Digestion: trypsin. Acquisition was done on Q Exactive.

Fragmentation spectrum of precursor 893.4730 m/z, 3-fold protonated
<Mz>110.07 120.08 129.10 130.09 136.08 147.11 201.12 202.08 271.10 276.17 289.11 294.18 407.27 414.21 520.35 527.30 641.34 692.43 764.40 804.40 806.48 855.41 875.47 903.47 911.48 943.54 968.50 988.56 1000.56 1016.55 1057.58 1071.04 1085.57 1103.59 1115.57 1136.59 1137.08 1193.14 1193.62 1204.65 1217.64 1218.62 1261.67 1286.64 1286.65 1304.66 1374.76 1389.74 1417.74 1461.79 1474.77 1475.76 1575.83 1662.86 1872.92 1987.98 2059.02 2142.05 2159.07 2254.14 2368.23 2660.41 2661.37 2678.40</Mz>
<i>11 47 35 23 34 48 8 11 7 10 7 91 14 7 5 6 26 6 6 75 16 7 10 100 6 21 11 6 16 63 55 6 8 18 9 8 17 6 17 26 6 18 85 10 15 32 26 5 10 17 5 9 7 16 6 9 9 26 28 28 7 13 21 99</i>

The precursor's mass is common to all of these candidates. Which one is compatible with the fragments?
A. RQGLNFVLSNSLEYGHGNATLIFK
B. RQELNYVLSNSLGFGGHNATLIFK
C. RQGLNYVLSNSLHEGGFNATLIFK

Choice B (RQELNYVLSNSLGFGGHNATLIFK).

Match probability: 99%
Labelled peaks: 903.47 -> b(7), 2678.40 -> prec, 294.18 -> y(2), 1261.67 -> y(12), 804.40 -> b(6), 1016.55 -> b(8), 1057.58 -> y(10), 147.11 -> y(1), 120.08 -> immonium F, 129.10 -> y(1)-18, 136.08 -> immonium Y, 1304.66 -> b(11), 2159.07 -> b(20), 2254.14 -> b(21)-18, 641.34 -> b(5), 1374.76 -> y(13), 2142.05 -> b(20)-17, 1204.65 -> y(11), 130.09 -> y(1)-17, 943.54 -> y(8), 1103.59 -> b(9), 1461.79 -> y(14), 1000.56 -> y(9), 1662.86 -> y(16), 806.48 -> y(7), 1286.65 -> b(11)-18, 407.27 -> y(3), 202.08 -> int(SN), 110.07 -> immonium H, 875.47 -> a(7), 1417.74 -> b(12), 276.17 -> y(2)-18, 201.12 -> int(LS), 1085.57 -> b(9)-18, 271.10 -> int(SNS-18), 1575.83 -> y(15), 289.11 -> int(SNS), 414.21 -> b(3), 1071.04 -> b(20)-18(2+), 988.56 -> a(8), 692.43 -> y(6), 1217.64 -> b(10), 1872.92 -> b(17), 527.30 -> b(4), 520.35 -> y(4), 1389.74 -> a(12), 1474.77 -> b(13)